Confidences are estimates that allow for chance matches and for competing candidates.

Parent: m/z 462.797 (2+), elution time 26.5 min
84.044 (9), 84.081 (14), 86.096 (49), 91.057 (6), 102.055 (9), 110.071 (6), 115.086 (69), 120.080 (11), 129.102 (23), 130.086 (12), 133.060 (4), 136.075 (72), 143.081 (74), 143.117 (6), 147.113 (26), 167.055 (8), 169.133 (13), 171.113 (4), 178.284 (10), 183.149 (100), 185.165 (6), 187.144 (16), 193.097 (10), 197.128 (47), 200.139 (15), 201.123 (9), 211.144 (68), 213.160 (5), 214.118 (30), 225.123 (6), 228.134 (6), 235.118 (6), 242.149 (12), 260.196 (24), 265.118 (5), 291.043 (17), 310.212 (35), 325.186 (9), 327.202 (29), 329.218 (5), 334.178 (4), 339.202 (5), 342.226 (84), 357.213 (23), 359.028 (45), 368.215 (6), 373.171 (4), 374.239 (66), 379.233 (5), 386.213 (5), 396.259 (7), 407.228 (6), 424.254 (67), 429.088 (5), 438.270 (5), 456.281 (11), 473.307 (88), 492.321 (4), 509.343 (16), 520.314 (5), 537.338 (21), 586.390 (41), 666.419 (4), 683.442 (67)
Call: AAVPIVNLK
Confidence in the match: 99%
Modifications: none
Elemental formula: C43H77N11O11
Theoretical neutral mass: 923.5804 Da
Matched intensity: 77%
Species: Homo sapiens
Neutral mass: 923.579 Da
Assignments: y1 +K = 147.113 | y2 +L = 260.196 | y3 +N = 374.239 | y4 +V = 473.307 | y5 +I = 586.390 | y6 +P = 683.442 | y6^2 = 342.226 | b2 +AA = 143.081 | b3 +V = 242.149 | b4 +P = 339.202 | y1-H2O = 129.102 | y1-NH3 = 130.086 | y3-NH3 = 357.213 | y4-NH3 = 456.281 | y6-NH3 = 666.419 | a2 = 115.086 | internal AV-CO = 143.117 | internal VP-CO = 169.133 | internal AV = 171.113 | internal PI-CO = 183.149 | internal IV-CO = 185.165 | internal VP = 197.128 | internal NL-CO = 200.139 | internal PI = 211.144 | internal IV = 213.160 | internal VN = 214.118 | internal NL = 228.134 | internal VPI = 310.212 | internal IVN = 327.202 | internal PIVN = 424.254 | internal PIVNL = 537.338 | immonium K-NH3 = 84.081 | immonium L/I = 86.096

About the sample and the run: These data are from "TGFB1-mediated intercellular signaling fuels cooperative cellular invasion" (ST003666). Sample species: Homo sapiens. Sample details: material: conditioned medium; strain: follower subpopulation. enzyme=trypsin. Fragmentation: HCD; instrument: Thermo Orbitrap Fusion Lumos Tribrid.